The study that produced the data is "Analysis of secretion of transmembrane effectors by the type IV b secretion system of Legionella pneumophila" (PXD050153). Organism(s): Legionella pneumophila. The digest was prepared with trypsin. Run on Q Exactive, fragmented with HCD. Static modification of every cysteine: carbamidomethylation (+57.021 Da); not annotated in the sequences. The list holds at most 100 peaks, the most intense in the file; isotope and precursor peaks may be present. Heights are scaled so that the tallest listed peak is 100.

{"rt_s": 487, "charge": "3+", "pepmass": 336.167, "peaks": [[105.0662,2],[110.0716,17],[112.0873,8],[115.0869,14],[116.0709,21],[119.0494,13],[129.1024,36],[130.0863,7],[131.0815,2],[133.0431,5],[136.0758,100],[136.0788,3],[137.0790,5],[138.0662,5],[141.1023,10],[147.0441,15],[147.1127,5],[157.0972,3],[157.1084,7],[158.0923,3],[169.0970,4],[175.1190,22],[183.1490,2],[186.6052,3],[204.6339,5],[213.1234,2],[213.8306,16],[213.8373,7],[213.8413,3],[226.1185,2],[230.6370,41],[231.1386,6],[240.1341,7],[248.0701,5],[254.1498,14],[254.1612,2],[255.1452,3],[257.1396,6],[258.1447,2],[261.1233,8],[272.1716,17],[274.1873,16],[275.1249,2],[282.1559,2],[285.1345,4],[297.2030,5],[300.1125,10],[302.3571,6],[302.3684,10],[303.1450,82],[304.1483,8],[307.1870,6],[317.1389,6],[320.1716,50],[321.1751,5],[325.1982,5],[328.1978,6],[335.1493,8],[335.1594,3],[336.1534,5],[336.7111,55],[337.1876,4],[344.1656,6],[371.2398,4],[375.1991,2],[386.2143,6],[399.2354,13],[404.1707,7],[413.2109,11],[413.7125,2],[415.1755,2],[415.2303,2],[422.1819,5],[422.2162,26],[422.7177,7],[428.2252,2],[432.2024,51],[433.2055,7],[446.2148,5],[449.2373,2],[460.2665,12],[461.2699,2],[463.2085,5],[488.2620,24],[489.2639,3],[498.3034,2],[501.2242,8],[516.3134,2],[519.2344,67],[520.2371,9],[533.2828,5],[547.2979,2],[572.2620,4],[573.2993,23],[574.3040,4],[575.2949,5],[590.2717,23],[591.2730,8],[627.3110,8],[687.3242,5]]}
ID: YRPASCRP - 99%
Chemical formula: C42H67N15O12S
Theoretical neutral mass: 1005.4814 Da
Explained intensity: 56%
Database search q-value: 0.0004
Observed mass: 1005.479 Da
Order not fixed by the main ion series: none
Identified fragments: 116.0709 is y1+, 272.1716 is y2+, 432.2024 is y3+, 519.2344 is y4+, 590.2717 is y5+, 687.3242 is y6+, 344.1656 is y6++, 422.2162 is y7++, 320.1716 is b2+, 488.2620 is b4+, 575.2949 is b5+, 446.2148 is b7++, 254.1612 is y2-H2O+, 255.1452 is y2-NH3+, 415.1755 is y3-NH3+, 501.2242 is y4-H2O+, 572.2620 is y5-H2O+, 413.2109 is y7-H2O++, 303.1450 is b2-NH3+, 460.2665 is a4+, 547.2979 is a5+, 141.1023 is PA-CO internal, 169.0970 is PA internal, 248.0701 is SC internal, 317.1389 is CR internal, 325.1982 is RPA internal, 404.1707 is SCR internal, 112.0873 is imm. R-NH3, 133.0431 is imm. C(cam), 136.0758 is imm. Y, 137.0790 is imm. Y isotope, 304.1483 is b2-NH3+ isotope, 321.1751 is b2+ isotope, 413.7125 is y7-H2O++ isotope, 422.7177 is y7++ isotope, 433.2055 is y3+ isotope, 461.2699 is a4+ isotope, 489.2639 is b4+ isotope, 520.2371 is y4+ isotope, 591.2730 is y5+ isotope